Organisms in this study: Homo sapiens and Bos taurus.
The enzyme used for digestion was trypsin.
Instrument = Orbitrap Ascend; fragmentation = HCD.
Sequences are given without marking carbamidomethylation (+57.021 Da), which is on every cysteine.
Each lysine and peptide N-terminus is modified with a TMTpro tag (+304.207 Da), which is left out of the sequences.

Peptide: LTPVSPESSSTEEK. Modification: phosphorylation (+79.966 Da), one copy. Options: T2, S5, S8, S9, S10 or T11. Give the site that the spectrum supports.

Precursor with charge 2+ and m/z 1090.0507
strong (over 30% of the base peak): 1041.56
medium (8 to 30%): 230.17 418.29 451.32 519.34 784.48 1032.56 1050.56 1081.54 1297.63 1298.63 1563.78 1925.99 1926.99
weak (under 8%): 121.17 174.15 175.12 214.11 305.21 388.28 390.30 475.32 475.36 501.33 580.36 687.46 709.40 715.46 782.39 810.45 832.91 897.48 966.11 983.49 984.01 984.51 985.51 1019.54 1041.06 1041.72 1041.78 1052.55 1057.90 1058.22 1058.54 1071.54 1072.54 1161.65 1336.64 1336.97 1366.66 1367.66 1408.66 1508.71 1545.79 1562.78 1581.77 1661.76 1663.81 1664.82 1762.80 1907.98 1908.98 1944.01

Judged by b2 at 519.34 and b4 at 715.46, the fit is to S5 and not to T2. y7 at 1071.54 and y9 at 1297.63: consistent with S5, not with S8. Modification at S5 explains y6 at 984.51, y7 at 1071.54 and y9 at 1297.63; modification at S9 does not. Modification site S5, peptide LTPVS(+79.97)PESSSTEEK.

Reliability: very strong
Fragment matches: 451.32: y1 | 580.36: y2 | 709.40: y3 | 810.45: y4 | 897.48: y5 | 984.51: y6 | 1071.54: y7 | 1297.63: y9 | 418.29: b1 | 519.34: b2 | 715.46: b4 | 1366.66: y10-H3PO4 | 1562.78: y12-H3PO4 | 1663.81: y13-H3PO4 | 501.33: b2-H2O | 784.48: b5-H3PO4 | 390.30: a1 | 687.46: a4 | 1041.06: precursor-H3PO4^2 | 1081.54: precursor-NH3^2 | 305.21: intact tag | 1298.63: y9 M+1 | 1367.66: y10-H3PO4 M+1